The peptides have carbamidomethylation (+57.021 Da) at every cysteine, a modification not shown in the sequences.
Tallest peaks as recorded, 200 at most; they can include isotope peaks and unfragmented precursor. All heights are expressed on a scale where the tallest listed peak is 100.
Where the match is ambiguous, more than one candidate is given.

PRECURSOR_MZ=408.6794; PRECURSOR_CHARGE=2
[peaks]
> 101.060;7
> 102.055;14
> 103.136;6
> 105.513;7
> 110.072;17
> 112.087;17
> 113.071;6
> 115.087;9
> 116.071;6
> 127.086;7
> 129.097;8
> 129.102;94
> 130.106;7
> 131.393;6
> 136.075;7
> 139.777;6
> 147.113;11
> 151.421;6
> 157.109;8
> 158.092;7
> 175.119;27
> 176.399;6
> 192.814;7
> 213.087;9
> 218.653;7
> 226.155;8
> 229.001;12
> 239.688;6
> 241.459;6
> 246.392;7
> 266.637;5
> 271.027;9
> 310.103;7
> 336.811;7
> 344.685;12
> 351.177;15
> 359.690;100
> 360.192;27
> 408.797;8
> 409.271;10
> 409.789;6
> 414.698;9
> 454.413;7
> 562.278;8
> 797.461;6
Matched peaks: no assignments
Best hit: no confident match
Neutral mass: 815.344 Da

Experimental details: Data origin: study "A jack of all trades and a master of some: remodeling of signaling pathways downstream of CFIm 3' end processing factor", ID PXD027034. Sample: Homo sapiens. Sample details: material: cultured cells (cell line). The measurements were made on Q Exactive HF.